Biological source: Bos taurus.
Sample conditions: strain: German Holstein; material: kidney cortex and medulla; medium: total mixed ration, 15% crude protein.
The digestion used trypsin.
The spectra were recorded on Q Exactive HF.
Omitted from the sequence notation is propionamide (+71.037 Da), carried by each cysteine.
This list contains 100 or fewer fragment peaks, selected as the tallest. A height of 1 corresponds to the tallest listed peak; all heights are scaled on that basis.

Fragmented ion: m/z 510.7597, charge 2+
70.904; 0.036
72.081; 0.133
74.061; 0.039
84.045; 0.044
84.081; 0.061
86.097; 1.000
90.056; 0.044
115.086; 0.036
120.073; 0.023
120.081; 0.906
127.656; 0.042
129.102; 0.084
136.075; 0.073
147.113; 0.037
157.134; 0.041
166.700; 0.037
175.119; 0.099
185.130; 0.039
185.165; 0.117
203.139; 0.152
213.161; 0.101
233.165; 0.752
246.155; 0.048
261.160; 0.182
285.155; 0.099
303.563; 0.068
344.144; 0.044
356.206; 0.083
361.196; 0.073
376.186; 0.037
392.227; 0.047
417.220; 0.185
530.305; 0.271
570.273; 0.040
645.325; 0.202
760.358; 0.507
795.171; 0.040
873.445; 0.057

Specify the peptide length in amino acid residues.
Peptide length = 9 residues.

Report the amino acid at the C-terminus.
R = arginine.

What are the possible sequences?
FLDDLGNAR 0.99

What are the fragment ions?
Imm-L/I at 86.097, Imm-F at 120.081, a2 at 233.165, y7 at 760.358, y5 at 530.305, y6 at 645.325, y4 at 417.220, b2 at 261.160, y1 at 175.119, int LGN at 285.155, y8 at 873.445, y2 at 246.155, int LDD at 344.144, b3 at 376.186

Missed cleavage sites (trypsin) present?
Zero missed sites.

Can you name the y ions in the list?
y1, y2, y4, y5, y6, y7 and y8.

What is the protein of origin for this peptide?
BAG family molecular chaperone regulator 2 (BAG2, Q3ZBG5), residues 124 to 132.

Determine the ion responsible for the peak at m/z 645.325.
At m/z 645.325: y6, corresponding to the last 6 residues (DLGNAR), charge 1+.